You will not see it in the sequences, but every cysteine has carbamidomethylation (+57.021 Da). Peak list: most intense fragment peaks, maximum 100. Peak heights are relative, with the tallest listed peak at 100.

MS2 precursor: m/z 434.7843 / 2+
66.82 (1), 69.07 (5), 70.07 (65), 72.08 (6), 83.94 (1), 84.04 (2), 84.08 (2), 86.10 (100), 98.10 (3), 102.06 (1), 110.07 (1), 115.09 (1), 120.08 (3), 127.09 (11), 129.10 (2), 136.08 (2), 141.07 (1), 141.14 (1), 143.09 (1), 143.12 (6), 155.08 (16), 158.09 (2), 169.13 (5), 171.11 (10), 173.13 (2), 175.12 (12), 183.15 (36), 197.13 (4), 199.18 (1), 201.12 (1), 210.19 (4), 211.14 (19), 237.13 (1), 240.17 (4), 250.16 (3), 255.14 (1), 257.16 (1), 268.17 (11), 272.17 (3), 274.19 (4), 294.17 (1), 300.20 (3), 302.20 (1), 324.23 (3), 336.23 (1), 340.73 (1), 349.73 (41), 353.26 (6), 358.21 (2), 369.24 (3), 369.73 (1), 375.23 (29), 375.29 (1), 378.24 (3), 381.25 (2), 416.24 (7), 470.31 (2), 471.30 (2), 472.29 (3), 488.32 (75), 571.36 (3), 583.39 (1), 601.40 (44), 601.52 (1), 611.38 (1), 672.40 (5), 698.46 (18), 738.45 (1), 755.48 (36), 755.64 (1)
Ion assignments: immonium L/I at 86.10 | y(4) at 488.32 | immonium P at 70.07 | y(5) at 601.40 | y(6) 2+ at 349.73 | y(7) at 755.48 | internal-PL-CO at 183.15 | y(3) at 375.23 | internal-PL at 211.14 | y(6) at 698.46 | internal-GP at 155.08 | y(1) at 175.12 | b(3) at 268.17 | internal-GP-CO at 127.09 | b(2) at 171.11 | a(2) at 143.12 | immonium V at 72.08 | a(4) at 353.26 | a(3) at 240.17 | y(2) at 274.19 | internal-PLL at 324.23 | y(7)-H2O 2+ at 369.24 | b(3)-H2O at 250.16 | y(7) 2+ at 378.24 | y(4)-H2O at 470.31 | b(4) at 381.25 | internal-TV-CO at 173.13 | y(3)-NH3 at 358.21 | y(1)-NH3 at 158.09 | internal-TV at 201.12 | y(7)-NH3 at 738.45 | y(2)-NH3 at 257.16 | y(6)-H2O 2+ at 340.73 | y(5)-H2O at 583.39 | y(7)-NH3 2+ at 369.73
Interpretation: IGPLLTVR - very strong, 99%
Modified residues: none | Molecular formula: C40H73N11O10 | Theoretical neutral mass: 867.5542 Da | Precursor mass error: -0.2 ppm | Explained intensity: 88% | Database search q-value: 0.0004 | From protein: Alpha-1-antichymotrypsin isoform X1 (SERPINA3, A0A384CNB1) | Protein positions: 456-463 | Precursor neutral mass: 867.554 Da | Order taken from the database: none

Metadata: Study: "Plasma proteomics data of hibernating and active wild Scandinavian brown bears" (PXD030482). The sample comes from Ursus arctos arctos. Experimental condition: material: blood plasma (EDTA); extract: 50K MWCO filter permeate. Peptides were produced with trypsin as the protease. Tandem mass spectra were obtained on Q Exactive HF by means of HCD fragmentation.